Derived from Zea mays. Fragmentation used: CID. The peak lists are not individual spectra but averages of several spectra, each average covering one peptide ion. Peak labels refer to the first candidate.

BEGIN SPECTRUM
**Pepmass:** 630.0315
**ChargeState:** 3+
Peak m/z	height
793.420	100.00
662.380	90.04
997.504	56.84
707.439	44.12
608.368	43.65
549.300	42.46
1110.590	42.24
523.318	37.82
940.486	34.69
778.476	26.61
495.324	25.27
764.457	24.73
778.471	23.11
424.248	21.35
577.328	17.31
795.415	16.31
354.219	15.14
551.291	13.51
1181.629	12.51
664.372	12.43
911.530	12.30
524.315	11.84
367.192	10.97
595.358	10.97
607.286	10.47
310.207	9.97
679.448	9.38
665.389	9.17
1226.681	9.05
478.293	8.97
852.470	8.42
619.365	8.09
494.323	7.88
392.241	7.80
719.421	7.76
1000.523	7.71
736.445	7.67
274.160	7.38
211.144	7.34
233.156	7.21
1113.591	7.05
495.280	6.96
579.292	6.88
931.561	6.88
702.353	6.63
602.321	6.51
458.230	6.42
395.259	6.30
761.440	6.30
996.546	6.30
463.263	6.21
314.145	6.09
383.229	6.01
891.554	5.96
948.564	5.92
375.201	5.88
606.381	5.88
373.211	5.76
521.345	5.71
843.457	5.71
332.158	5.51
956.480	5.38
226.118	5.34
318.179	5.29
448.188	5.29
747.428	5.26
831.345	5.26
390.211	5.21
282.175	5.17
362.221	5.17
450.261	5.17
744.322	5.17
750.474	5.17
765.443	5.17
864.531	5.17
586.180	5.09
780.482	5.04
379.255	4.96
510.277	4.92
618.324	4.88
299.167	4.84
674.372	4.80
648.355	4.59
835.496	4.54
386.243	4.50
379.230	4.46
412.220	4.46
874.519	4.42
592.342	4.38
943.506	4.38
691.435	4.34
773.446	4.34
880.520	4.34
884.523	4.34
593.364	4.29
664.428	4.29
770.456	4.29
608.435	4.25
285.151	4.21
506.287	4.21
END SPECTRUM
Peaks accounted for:
| m/z | ion |
|---|---|
| 549.300 | y5 |
| 662.380 | y6 |
| 793.420 | y7 |
| 940.486 | y8 |
| 997.504 | y9 |
| 1110.590 | y10 |
| 1181.629 | y11 |
| 852.470 | y16 2+ |
| 282.175 | b3 |
| 395.259 | b4 |
| 494.323 | b5 |
| 608.368 | b6 |
| 707.439 | b7 |
| 778.476 | b8 |
| 891.554 | b9 |
| 948.564 | b10 |
| 1226.681 | b12 |
| 843.457 | y16-H2O 2+ |
| 761.440 | b8-NH3 |
| 874.519 | b9-NH3 |
| 931.561 | b10-NH3 |
| 679.448 | a7 |
| 750.474 | a8 |
| 211.144 | int. PL |
| 285.151 | int. NVA |
| 310.207 | int. PLV |
| 314.145 | int. MLS-H2O |
| 318.179 | int. LGF |
| 332.158 | int. MLS |
| 424.248 | int. PLVN |
| 523.318 | int. PLVNV |
| 524.315 | int. PLVNV isotope |
Candidates, best first:
1) LAPLVNVALGFMLSALMK (99%)
Elemental formula: C88H150N20O21S2; Monoisotopic mass: 1887.0726 Da; Explained intensity: 58%; Cleavages seen: 12 of 17; Stretches of unproven order: L1-A2, S14-K18